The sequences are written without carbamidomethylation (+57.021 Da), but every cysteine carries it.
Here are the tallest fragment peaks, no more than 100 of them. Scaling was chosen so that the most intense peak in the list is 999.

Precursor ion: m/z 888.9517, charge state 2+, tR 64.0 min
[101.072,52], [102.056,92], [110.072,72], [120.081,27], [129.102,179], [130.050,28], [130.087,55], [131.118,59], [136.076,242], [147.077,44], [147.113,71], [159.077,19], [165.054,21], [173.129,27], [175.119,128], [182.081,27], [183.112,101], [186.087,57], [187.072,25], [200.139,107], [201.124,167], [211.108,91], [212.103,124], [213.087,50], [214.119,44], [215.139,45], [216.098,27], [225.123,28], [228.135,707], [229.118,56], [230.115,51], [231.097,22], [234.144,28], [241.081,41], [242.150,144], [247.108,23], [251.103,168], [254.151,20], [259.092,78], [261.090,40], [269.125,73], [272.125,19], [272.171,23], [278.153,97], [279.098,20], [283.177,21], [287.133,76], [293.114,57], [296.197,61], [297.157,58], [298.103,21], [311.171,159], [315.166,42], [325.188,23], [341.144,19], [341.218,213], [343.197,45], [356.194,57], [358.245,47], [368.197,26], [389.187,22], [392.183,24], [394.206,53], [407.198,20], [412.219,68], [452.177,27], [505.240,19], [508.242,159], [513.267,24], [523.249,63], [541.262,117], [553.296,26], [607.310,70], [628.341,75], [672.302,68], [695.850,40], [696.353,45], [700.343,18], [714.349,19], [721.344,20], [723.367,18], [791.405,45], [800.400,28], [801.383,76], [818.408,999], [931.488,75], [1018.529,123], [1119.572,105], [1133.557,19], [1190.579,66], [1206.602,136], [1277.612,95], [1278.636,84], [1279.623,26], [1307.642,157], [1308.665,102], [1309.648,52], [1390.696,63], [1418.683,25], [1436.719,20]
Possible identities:
#1 LNLQ(+0.98)TSTSIPNVTEMK | 0.90
PTMs: deamidation on Q4 | Calculated mass: 1775.8975 Da | Mass error: -4.9 ppm | Matched intensity: 61% | Backbone bonds with an ion: 14 of 15 | Protein: Integrin alpha-2 (ITGA2, P17301) | Location: 95-110 | Organism: Homo sapiens | Neutral mass: 1775.889 Da | Residues whose order the peaks leave open: L1-N2
Interpreted peaks: 818.41 -> y7; 228.14 -> b2; 341.22 -> b3; 129.10 -> y1-H2O; 201.12 -> int. SI; 311.17 -> int. PNV; 508.24 -> y4; 1307.64 -> y12; 1206.60 -> y11; 212.10 -> int. PN; 1018.53 -> y9; 541.26 -> int. PNVTE; 200.14 -> a2; 1119.57 -> y10; 183.11 -> int. SI-H2O; 278.15 -> y2; 102.06 -> immonium E; 211.11 -> b2-NH3; 801.38 -> y7-NH3; 931.49 -> y8; 147.11 -> y1; 607.31 -> y5; 412.22 -> int. SIPN; 672.30 -> int. PNVTEM; 297.16 -> int. NVT-H2O; 130.09 -> y1-NH3; 213.09 -> int. Q(+0.98)T-H2O; 214.12 -> int. NV; 315.17 -> int. NVT; 261.09 -> int. EM; 800.40 -> y7-H2O; 173.13 -> int. SI-CO; 553.30 -> b5-H2O; 1418.68 -> y13-H2O; 325.19 -> int. IPN; 389.19 -> y3-H2O; 231.10 -> int. Q(+0.98)T; 407.20 -> y3; 721.34 -> y6; 1436.72 -> y13

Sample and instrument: The sample is from Homo sapiens. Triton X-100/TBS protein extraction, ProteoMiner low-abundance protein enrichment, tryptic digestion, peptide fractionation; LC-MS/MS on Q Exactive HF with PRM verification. The sample: material: kidney tissue; method: LC-MS/MS, Q Exactive HF. Cleaved with trypsin. The fragmentation method was HCD.